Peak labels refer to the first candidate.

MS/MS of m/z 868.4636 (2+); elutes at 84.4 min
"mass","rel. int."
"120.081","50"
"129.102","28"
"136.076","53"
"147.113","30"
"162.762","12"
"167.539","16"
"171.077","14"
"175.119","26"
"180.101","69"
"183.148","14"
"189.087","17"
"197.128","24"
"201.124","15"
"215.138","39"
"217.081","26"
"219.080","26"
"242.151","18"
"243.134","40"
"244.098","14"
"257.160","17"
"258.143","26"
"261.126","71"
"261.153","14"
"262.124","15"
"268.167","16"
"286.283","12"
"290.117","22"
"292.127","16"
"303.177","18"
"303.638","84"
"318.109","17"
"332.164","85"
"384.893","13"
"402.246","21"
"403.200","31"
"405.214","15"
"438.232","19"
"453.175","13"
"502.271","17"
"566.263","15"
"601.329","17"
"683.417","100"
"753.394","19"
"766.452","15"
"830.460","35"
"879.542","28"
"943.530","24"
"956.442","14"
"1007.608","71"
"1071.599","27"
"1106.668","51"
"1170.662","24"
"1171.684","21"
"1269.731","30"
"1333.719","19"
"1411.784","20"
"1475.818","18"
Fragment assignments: y1 175.119, y2 303.177, y3 402.246, y6 683.417, y7 830.460, y8 943.530, y9 1071.599, y10 1170.662, y11 1333.719, y13 1475.818, b2 261.126, b3 332.164, b4 403.200, b5 566.263, y7-64 766.452, y8-64 879.542, y10-64 1106.668, y11-64 1269.731, b2-64 197.128, b3-64 268.167, internal M(ox)AA 290.117, internal AAYV 405.214, imm(Y) 136.076
Hits:
* LM(ox)AAYVQLM(ox)PALVQR	99%
PTMs: oxidation on M2 and oxidation on M9
Formula: C77H130N20O21S2
Calculated mass: 1734.9161 Da
Precursor mass error: -2.0 ppm
Bonds covered: 11 of 14
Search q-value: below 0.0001
Protein match: Mitochondrial import inner membrane translocase subunit Tim10 B (TIMM10B, Q9Y5J6)
Measured neutral mass: 1734.913 Da

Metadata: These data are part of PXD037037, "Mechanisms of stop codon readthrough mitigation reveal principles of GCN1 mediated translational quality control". Organisms in this study: Caenorhabditis elegans and Homo sapiens. Proteins were proteolysed with trypsin. MS2 spectra: HCD, acquired on Q Exactive HF.